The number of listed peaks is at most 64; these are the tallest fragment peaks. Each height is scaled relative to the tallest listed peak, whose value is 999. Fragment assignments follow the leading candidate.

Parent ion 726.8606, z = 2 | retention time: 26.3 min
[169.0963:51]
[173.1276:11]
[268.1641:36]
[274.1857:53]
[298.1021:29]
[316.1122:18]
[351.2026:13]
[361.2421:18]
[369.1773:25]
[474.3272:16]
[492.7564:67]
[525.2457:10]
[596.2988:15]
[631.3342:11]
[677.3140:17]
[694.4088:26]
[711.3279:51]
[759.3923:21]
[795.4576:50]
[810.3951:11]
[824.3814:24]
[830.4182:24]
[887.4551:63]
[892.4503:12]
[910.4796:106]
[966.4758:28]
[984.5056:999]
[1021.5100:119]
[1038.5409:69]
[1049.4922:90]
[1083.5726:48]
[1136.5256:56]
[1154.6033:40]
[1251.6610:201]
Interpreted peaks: [(361.2421, "y3"), (474.3272, "y4"), (694.4088, "y6"), (795.4576, "y7"), (910.4796, "y8"), (1038.5409, "y9"), (316.1122, "b3"), (1021.5100, "y9-NH3"), (298.1021, "b3-H2O")]
Rank 1: EADVQDTGYLTLK
Confidence in the match: 0.99
Mods: none
Mass error: -5.3 ppm
Explained intensity: 19%
Backbone bonds with an ion: 7 of 12
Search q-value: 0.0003
Residues whose order the peaks leave open: E1-D3, G8-Y9, T11-K13

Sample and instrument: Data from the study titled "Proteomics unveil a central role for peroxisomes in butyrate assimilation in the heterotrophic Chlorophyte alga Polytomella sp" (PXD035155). The sample derives from Polytomella sp. SAG 198.80. Conditions of this sample: strain: SAG 198.80; material: cells; medium: HBP medium with butyrate (1 gC/L); time: exponential growth phase. The protease here was trypsin. Which instrument? Q Exactive HF.